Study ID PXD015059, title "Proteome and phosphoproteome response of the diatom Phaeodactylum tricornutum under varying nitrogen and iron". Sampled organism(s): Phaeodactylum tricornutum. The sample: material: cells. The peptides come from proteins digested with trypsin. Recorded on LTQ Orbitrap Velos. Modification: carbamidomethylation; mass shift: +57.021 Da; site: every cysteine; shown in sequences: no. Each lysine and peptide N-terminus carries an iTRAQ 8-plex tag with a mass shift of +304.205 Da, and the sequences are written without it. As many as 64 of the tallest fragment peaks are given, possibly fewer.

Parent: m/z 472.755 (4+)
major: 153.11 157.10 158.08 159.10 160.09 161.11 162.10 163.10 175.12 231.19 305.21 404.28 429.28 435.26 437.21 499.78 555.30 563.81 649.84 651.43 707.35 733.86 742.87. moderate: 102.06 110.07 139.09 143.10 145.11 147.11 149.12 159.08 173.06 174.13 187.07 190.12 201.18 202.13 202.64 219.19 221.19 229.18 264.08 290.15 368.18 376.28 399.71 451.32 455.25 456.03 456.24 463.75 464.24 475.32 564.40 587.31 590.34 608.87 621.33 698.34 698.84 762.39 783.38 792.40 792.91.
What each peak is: 102.06 [immonium E]; 159.08 [internal AD-CO]; 173.06 [internal DG]; 175.12 [y1]; 187.07 [internal AD]; 290.15 [y2]; 305.21 [cleaved tag]; 376.28 [a1]; 404.28 [b1]; 435.26 [y4²⁺]; 437.21 [y3]; 475.32 [b2]; 499.78 [y5²⁺]; 555.30 [y6-NH3²⁺]; 563.81 [y6²⁺]; 590.34 [b3]; 621.33 [y7²⁺]; 649.84 [y8²⁺]; 698.34 [y9-H2O²⁺]; 698.84 [y9-NH3²⁺]; 707.35 [y9²⁺]; 733.86 [y10-H2O²⁺]; 742.87 [y10²⁺]; 762.39 [b5]
ID: VADGDQEKFDR
Match confidence: 0.99
Other possibilities: -
Mods: only the fixed ones; Calculated monoisotopic mass: 1886.9948 Da; Cleavages seen: 10 of 10; Residues whose order the peaks leave open: none